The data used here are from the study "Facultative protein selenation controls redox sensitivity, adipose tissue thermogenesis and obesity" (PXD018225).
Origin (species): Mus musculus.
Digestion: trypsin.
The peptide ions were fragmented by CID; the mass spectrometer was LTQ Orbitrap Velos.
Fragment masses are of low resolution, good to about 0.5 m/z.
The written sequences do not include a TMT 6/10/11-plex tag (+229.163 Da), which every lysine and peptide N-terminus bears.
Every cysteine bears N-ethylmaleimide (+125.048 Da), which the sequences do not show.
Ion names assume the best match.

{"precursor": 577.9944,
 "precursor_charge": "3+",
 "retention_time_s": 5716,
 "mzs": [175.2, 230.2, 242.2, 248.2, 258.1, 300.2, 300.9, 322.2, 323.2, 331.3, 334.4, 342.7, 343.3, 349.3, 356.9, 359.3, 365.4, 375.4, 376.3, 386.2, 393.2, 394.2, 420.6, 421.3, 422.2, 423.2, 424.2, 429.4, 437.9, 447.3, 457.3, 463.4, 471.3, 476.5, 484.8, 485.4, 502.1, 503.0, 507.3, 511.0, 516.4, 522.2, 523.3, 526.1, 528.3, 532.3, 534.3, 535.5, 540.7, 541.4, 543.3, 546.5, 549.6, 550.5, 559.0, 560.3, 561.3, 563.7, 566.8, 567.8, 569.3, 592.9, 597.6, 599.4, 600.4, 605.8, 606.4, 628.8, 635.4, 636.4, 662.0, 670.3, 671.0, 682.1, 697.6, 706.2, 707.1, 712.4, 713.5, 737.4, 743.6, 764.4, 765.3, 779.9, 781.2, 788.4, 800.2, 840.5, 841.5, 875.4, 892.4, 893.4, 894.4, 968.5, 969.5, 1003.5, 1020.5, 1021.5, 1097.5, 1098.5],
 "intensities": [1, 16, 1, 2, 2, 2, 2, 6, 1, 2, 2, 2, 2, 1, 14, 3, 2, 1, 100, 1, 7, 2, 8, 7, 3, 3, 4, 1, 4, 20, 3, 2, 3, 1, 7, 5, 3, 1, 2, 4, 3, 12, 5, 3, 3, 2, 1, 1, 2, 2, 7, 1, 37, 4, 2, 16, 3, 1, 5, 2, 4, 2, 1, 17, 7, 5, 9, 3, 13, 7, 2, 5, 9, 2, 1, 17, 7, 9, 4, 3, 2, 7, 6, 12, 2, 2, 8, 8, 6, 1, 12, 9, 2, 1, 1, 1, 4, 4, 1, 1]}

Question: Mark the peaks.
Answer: 322.2 y2 +FR | 393.2 y3 +A | 522.2 y4 +E | 635.4 y5 +L | 764.4 y6 +E | 892.4 y7 +Q | 1020.5 y8 +Q | 471.3 b2 +LQ | 599.4 b3 +Q | 712.4 b4 +L | 356.9 b4++ | 840.5 b5 +Q | 484.8 b6++ +Q | 549.6 b7++ +E | 605.8 b8++ +L | 670.3 b9++ +E | 706.2 b10++ +A | 779.9 b11++ +F | 394.2 y3 isotope | 523.3 y4 isotope | 600.4 b3 isotope | 636.4 y5 isotope | 713.5 b4 isotope | 893.4 y7 isotope

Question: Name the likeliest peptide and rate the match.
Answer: LQQLQQELEAFR (confidence 0.99)

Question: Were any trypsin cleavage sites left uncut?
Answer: Missed cleavages: none.

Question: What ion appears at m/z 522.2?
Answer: Peak at m/z 522.2, assigned y4: the last 4 residues (EAFR), charge 1+.

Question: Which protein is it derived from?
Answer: Tyrosine-protein phosphatase non-receptor type 23 (Ptpn23, Q6PB44), residues 1227 to 1238.

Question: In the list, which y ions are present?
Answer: y2, y3, y4, y5, y6, y7 and y8.